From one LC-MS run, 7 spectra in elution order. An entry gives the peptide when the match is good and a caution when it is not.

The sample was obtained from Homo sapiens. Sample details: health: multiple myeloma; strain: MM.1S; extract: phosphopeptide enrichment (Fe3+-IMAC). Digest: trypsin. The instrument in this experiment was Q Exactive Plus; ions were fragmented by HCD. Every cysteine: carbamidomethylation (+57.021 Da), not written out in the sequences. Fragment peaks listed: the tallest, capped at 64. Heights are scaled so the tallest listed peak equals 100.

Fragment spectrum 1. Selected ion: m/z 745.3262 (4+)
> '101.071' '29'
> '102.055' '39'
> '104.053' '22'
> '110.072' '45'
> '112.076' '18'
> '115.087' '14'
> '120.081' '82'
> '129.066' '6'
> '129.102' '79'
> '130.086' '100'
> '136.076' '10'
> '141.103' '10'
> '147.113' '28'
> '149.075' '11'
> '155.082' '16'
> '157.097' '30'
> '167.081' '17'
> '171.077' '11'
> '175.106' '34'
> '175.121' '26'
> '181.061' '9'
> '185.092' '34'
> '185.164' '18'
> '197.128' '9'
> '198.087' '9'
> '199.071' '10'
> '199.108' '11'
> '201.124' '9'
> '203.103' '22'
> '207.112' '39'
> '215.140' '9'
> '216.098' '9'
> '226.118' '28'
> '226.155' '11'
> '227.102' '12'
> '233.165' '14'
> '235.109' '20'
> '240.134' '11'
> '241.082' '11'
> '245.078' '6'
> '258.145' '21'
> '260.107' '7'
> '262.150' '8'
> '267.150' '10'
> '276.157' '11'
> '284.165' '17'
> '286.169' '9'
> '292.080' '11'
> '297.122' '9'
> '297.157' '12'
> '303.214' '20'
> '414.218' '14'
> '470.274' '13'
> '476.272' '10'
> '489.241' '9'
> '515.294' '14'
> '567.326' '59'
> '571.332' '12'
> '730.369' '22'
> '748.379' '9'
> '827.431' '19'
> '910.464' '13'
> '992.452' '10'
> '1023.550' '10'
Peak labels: y1 +K = 147.113 | y2 +E = 276.157 | y4 +SL = 476.272 | y7 +GSQ = 748.379 | y9 +DE = 992.452 | b2 +TT = 203.103 | y1-18 = 129.102 | y1-17 = 130.086 | y2-18 = 258.145 | y7-18 = 730.369 | b2-18 = 185.092 | a2 = 175.106 | imm(Q) = 101.071 | imm(E) = 102.055 | imm(M) = 104.053 | imm(H) = 110.072 | imm(F) = 120.081
Candidate sequences:
1. TTSFFLNS(+79.97)PEKEHQEMDEGSQSLEK, probability 0.65
2. TTS(+79.97)FFLNSPEKEHQEMDEGSQSLEK, probability 0.20
The peaks do not settle the modification site.
Protein match: Protein ELYS (AHCTF1, Q8WYP5) | Location: 1276-1300 | Precursor neutral mass: 2977.276 Da

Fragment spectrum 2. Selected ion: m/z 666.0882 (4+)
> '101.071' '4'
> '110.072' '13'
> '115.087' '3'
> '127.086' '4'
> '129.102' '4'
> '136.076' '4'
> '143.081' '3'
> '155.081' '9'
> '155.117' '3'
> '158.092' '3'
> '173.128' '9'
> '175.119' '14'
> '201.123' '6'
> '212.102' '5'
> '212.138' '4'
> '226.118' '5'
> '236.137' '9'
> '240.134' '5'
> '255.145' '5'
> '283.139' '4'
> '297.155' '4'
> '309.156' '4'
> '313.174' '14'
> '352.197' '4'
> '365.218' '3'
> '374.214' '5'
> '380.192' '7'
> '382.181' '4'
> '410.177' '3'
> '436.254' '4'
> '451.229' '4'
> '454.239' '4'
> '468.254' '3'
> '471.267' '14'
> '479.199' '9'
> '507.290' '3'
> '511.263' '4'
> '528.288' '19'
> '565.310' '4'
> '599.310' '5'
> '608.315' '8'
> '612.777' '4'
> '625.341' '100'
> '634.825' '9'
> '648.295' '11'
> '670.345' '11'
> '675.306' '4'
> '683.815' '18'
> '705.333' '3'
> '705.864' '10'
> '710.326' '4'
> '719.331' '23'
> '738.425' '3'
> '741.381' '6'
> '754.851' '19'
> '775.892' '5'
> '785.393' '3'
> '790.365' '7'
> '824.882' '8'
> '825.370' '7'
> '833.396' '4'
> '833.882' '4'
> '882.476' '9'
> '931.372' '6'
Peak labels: y1 +R = 175.119 | y4 +GAA = 374.214 | y5 +P = 471.267 | y5^2+ = 236.137 | y6 +G = 528.288 | y7 +P = 625.341 | y7^2+ = 313.174 | y8 +L = 738.425 | y10 +GS = 882.476 | b4 = 410.177 | b8 = 931.372 | b11^2+ +PPV = 612.777 | b12^2+ +A = 648.295 | b13^2+ +A = 683.815 | b14^2+ +A = 719.331 | b15^2+ +A = 754.851 | b16^2+ +A = 790.365 | b17^2+ +S = 833.882 | y1-17 = 158.092 | y5-17 = 454.239 | y6-17 = 511.263 | y7-17 = 608.315 | b5-98 = 479.199 | b8-98 = 833.396 | b12-98^2+ = 599.310 | b13-98^2+ = 634.825 | b13-17^2+ = 675.306 | b14-98^2+ = 670.345 | b14-18^2+ = 710.326 | b15-98^2+ = 705.864 | b16-98^2+ = 741.381 | b17-18^2+ = 824.882 | b17-17^2+ = 825.370 | a4 = 382.181 | AA-28 internal = 115.087 | PG-28 internal = 127.086 | AA internal = 143.081 | PG internal = 155.081 | SL-28 internal = 173.128 | SL internal = 201.123 | GPG internal = 212.102 | PGA internal = 226.118 | GPGA internal = 283.139 | PGAA internal = 297.155 | PGPG internal = 309.156 | PPVA internal = 365.218 | PGPGA internal = 380.192 | PPVAA internal = 436.254 | PGPGAA internal = 451.229 | PPVAAA internal = 507.290 | imm(Q) = 101.071 | imm(H) = 110.072
Candidate sequences:
1. GSQHS(+79.97)PTRPPVAAAAASLGSLPGPGAAR, probability 0.95
Modified residues: phosphorylation on S5 | Explained intensity: 91% | Protein match: Glucocorticoid-induced transcript 1 protein (GLCCI1, Q86VQ1) | Location: 75-102 | Precursor neutral mass: 2660.324 Da

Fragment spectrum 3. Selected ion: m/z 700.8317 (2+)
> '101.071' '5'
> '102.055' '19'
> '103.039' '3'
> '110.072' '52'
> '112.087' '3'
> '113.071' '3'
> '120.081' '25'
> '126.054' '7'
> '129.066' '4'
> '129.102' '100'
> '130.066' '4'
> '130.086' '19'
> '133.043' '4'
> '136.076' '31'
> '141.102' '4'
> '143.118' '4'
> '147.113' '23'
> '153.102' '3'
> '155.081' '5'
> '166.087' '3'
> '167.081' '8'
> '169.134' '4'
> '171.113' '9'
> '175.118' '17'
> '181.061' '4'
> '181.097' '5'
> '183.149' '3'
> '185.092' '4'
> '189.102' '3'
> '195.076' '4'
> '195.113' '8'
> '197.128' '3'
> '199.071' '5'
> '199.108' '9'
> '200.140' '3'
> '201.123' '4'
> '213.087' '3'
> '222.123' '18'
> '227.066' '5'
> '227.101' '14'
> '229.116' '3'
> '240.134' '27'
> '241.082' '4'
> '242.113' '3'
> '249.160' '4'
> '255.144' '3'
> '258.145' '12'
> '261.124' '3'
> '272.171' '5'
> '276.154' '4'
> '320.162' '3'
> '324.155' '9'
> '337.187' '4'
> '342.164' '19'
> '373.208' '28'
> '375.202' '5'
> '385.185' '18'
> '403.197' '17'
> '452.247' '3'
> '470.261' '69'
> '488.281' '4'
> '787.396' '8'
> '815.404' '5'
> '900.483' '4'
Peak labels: y1 +K = 147.113 | y2 +E = 276.154 | y3 +P = 373.208 | y4 +P = 470.261 | b2 +(-17.03)-QK = 240.134 | b3 +Y = 403.197 | y1-18 = 129.102 | y1-17 = 130.086 | y2-18 = 258.145 | y4-18 = 452.247 | y7-98 = 787.396 | y8-98 = 900.483 | b2-18 = 222.123 | b3-18 = 385.185 | a3 = 375.202 | PP internal = 195.113 | PE-28 internal = 199.108 | LS internal = 201.123 | PE internal = 227.101 | PPE internal = 324.155 | imm(Q) = 101.071 | imm(E) = 102.055 | imm(F) = 120.081 | imm(Y) = 136.076
Candidate sequences:
1. (-17.03)-QKYLSFT(+79.97)PPEK, probability 0.75
2. (-17.03)-QKYLS(+79.97)FTPPEK, probability 0.20
The peaks do not settle the modification site.
Protein match: Serine/threonine-protein kinase PAK 2 (PAK2, Q13177) | Location: 137-147 | Precursor neutral mass: 1399.649 Da

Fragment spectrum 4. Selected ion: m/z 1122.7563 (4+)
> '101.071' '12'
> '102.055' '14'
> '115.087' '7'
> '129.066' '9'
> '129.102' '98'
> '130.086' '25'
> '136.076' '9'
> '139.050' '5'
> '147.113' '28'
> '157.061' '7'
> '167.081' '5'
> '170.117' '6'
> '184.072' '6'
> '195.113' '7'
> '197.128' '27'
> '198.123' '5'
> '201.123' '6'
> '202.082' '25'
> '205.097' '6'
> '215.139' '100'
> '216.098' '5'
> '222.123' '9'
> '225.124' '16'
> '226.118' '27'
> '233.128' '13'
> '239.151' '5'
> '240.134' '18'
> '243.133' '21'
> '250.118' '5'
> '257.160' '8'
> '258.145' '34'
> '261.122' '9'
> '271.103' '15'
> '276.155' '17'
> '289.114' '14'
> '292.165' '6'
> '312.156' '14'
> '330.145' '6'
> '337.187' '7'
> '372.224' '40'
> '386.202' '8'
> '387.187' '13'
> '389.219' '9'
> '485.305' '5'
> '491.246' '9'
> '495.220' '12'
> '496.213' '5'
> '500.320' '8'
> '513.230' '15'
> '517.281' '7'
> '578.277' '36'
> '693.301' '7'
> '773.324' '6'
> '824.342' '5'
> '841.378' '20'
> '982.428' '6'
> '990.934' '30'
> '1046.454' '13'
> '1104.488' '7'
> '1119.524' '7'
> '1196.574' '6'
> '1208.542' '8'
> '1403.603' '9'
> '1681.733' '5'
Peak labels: y1 +K = 147.113 | y2 +E = 276.155 | y4 +SQ = 491.246 | y5 +S = 578.277 | y6 +D = 693.301 | y7 +M = 824.342 | y11 = 1208.542 | y15^2+ = 841.378 | y18^2+ +PSD = 990.934 | b2 +EL = 243.133 | y1-18 = 129.102 | y1-17 = 130.086 | y2-18 = 258.145 | y3-18 = 386.202 | y3-17 = 387.187 | y18-17^2+ = 982.428 | y19-17^2+ = 1046.454 | b2-18 = 225.124 | b3-18 = 312.156 | b5-18 = 513.230 | a1 = 102.055 | a2 = 215.139 | SN-18 internal = 184.072 | QP-28 internal = 198.123 | LS internal = 201.123 | SN internal = 202.082 | FG internal = 205.097 | SQ internal = 216.098 | QP internal = 226.118 | PY-28 internal = 233.128 | KQ internal = 257.160 | PY internal = 261.122 | SNS-18 internal = 271.103 | SNS internal = 289.114 | YK internal = 292.165 | PYK internal = 389.219 | imm(Q) = 101.071 | imm(Y) = 136.076
Candidate sequences:
1. ELSNSVSTYRPFGLGSES(+79.97)PYKQPSDGMERPSSLMDSSQEK, probability 0.30
2. ELS(+79.97)NSVSTYRPFGLGSESPYKQPSDGMERPSSLMDSSQEK, probability 0.20
3. ELSNS(+79.97)VSTYRPFGLGSESPYKQPSDGMERPSSLMDSSQEK, probability 0.10
4. ELSNSVS(+79.97)TYRPFGLGSESPYKQPSDGMERPSSLMDSSQEK, probability 0.10
The peaks do not settle the modification site.
Precursor neutral mass: 4486.996 Da

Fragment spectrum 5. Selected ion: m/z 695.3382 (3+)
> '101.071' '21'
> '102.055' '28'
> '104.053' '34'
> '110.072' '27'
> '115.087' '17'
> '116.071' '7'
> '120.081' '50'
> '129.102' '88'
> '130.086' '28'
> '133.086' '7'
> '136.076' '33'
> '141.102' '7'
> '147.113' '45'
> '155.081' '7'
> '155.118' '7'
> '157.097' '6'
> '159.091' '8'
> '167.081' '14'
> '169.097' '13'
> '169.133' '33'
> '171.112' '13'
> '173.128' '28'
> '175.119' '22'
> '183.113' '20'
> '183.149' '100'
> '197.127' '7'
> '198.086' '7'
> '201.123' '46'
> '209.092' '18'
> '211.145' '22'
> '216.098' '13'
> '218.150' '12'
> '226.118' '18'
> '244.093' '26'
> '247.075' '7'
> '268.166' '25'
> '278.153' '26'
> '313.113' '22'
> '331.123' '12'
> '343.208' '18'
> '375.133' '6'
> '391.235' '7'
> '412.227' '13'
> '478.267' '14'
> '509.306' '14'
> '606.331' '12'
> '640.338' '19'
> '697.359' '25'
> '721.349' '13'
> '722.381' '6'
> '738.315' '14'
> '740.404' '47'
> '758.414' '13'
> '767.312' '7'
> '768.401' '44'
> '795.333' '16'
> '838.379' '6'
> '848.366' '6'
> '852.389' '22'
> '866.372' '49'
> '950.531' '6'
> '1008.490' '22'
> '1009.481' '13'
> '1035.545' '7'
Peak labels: y1 +K = 147.113 | y2 +M = 278.153 | y3 +L = 391.235 | y4 +S = 478.267 | y5 +Q = 606.331 | y6 +D = 721.349 | y7 +M = 852.389 | y9 +GV = 1008.490 | b3 +VSR = 343.208 | b6 +S(+79.97)LD = 738.315 | b7 +G = 795.333 | b8 +A = 866.372 | y1-18 = 129.102 | y1-17 = 130.086 | b2-18 = 169.097 | b4-98 = 412.227 | b6-98 = 640.338 | b7-98 = 697.359 | b8-98 = 768.401 | b8-18 = 848.366 | b11-98 = 1035.545 | b16-18^2+ = 838.379 | GAP internal = 226.118 | DGA internal = 244.093 | PIG internal = 268.166 | DQS-18 internal = 313.113 | DQS internal = 331.123 | MDQ internal = 375.133 | imm(Q) = 101.071 | imm(M) = 104.053
Candidate sequences:
1. VSRS(+79.97)LDGAPIGVMDQSLMK, probability 0.70
2. VS(+79.97)RSLDGAPIGVMDQSLMK, probability 0.25
The peaks do not settle the modification site.
Protein match: Band 4.1-like protein 2 (EPB41L2, O43491) | Location: 547-565 | Precursor neutral mass: 2082.993 Da

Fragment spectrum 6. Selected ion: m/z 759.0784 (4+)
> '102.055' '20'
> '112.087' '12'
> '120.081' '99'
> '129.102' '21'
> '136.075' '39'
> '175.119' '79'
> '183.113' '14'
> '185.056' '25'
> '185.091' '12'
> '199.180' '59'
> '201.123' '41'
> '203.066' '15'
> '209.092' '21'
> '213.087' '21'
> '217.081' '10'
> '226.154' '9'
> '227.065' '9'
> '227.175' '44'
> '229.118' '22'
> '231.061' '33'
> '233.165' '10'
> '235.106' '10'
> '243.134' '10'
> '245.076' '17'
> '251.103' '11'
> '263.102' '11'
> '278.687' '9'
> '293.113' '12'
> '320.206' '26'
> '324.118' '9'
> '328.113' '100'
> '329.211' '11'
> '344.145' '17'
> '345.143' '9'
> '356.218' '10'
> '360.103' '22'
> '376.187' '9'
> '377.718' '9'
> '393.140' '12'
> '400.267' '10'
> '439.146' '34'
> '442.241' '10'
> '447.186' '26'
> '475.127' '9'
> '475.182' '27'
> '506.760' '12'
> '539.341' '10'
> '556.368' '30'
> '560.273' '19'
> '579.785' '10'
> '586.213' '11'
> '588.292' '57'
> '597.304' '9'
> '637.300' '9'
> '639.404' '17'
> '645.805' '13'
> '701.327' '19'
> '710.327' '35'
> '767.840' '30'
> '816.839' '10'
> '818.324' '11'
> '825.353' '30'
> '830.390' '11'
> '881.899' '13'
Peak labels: y1 +R = 175.119 | y4 +PKR = 556.368 | y4^2+ = 278.687 | b2 +IL = 227.175 | b3 +E = 356.218 | b7 = 830.390 | y4-17 = 539.341 | y5-98 = 639.404 | y5-98^2+ = 320.206 | y6-98^2+ = 377.718 | y7-98^2+ = 442.241 | y8-98^2+ = 506.760 | y9-98^2+ = 588.292 | y10-98^2+ = 645.805 | y11-98^2+ = 710.327 | y12-98^2+ = 767.840 | y13-98^2+ = 825.353 | y14-98^2+ = 881.899 | a2 = 199.180 | PD-28 internal = 185.091 | LD-28 internal = 201.123 | DD-28 internal = 203.066 | PD internal = 213.087 | DE-28 internal = 217.081 | PK internal = 226.154 | DE-18 internal = 227.065 | LD internal = 229.118 | DD internal = 231.061 | DF-28 internal = 235.106 | LE internal = 243.134 | DE internal = 245.076 | DF internal = 263.102 | YE internal = 293.113 | PDD internal = 328.113 | LDD internal = 344.145 | DDE internal = 360.103 | DFL internal = 376.187 | DDED internal = 475.127 | PDDF internal = 475.182 | imm(E) = 102.055 | imm(R-17) = 112.087 | imm(F) = 120.081 | imm(Y) = 136.075
Candidate sequences:
1. ILEPDDFLDDLDDEDYEEDT(+79.97)PKRR, probability 0.99
Modified residues: phosphorylation on T20 | Explained intensity: 78% | Protein match: Zinc finger protein ubi-d4 (DPF2, Q92785) | Location: 157-180 | Precursor neutral mass: 3032.284 Da

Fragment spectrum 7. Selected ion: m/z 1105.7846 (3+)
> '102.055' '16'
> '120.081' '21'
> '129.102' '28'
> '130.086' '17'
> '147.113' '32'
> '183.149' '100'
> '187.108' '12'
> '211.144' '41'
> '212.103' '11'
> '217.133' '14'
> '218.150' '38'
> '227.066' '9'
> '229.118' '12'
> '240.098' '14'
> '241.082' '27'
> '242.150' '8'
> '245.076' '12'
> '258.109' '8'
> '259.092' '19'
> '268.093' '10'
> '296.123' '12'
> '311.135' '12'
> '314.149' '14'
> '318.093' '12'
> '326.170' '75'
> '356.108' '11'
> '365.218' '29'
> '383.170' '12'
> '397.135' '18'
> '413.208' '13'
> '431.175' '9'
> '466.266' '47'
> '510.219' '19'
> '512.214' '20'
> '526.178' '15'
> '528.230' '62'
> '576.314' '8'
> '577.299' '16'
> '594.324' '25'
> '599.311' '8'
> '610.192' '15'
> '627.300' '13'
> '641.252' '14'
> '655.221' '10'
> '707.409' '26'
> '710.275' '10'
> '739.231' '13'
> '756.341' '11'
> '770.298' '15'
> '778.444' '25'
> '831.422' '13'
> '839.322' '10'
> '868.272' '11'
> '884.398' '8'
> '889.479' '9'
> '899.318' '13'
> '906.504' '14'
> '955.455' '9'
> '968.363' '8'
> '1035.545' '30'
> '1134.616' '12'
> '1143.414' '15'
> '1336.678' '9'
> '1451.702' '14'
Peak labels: y1 +K = 147.113 | y2 +A = 218.150 | y3 +F = 365.218 | y4 +T = 466.266 | y5 +Q = 594.324 | y6 +L = 707.409 | y7 +A = 778.444 | y8 +Q = 906.504 | y9 +E = 1035.545 | y10 +V = 1134.616 | y12 +SD = 1336.678 | y13 +D = 1451.702 | y15^2+ +PL = 831.422 | y1-18 = 129.102 | y1-17 = 130.086 | y5-18 = 576.314 | y5-17 = 577.299 | y8-17 = 889.479 | b3-98 = 296.123 | b5-98 = 610.192 | a1 = 102.055 | DSD internal = 318.093 | PLD internal = 326.170 | LDSD internal = 431.175 | PLDSD internal = 528.230 | PLDSDV internal = 627.300 | imm(F) = 120.081
Candidate sequences:
1. ES(+79.97)PFS(+79.97)SEEEEEDVPLDSDVEQALQTFAK, probability 0.70
2. ES(+79.97)PFSS(+79.97)EEEEEDVPLDSDVEQALQTFAK, probability 0.25
3. ESPFS(+79.97)S(+79.97)EEEEEDVPLDSDVEQALQTFAK, probability 0.05
The peaks do not settle the modification site.
Protein match: [F-actin]-monooxygenase MICAL1 (MICAL1, Q8TDZ2) | Location: 871-898 | Precursor neutral mass: 3314.332 Da